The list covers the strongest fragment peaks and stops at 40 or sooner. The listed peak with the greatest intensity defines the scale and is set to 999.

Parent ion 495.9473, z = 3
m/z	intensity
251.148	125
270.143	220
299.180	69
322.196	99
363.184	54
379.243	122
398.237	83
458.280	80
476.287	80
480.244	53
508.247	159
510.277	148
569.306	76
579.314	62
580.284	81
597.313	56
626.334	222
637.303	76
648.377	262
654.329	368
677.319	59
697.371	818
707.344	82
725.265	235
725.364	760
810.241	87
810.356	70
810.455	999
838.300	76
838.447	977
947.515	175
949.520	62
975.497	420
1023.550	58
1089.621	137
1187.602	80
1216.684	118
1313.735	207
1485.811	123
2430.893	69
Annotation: 270.143: y3 +PPG | 398.237: y4 +K | 648.377: y6 +HL | 299.180: b3 +AAR | 510.277: b5 +PN | 597.313: b6 +S | 654.329: b7 +G | 725.364: b8 +A | 363.184: b8++ | 838.447: b9 +I | 975.497: b10 +H | 1216.684: b12 +LK | 1313.735: b13 +P | 580.284: b6-NH3 | 637.303: b7-NH3 | 707.344: b8-H2O | 626.334: a7 | 697.371: a8 | 810.455: a9 | 947.515: a10 | 1485.811: precursor | 251.148: IH internal | 379.243: HLK internal
Leading candidate: AARPNSGAIHLKPPG (confidence 99%)
Formula: C65H108N22O18
Calculated mass: 1484.8212 Da
Explained intensity: 81%
Backbone bonds with an ion: 10 of 14
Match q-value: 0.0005
Organism: Mus musculus
Order not fixed by the main ion series: A1-R3, P4-N5, P14-G15

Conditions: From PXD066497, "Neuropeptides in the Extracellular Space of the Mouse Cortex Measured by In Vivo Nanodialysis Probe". This sample is of Mus musculus origin. No protease step here; the peptides were measured undigested. The spectra were recorded on timsTOF Pro.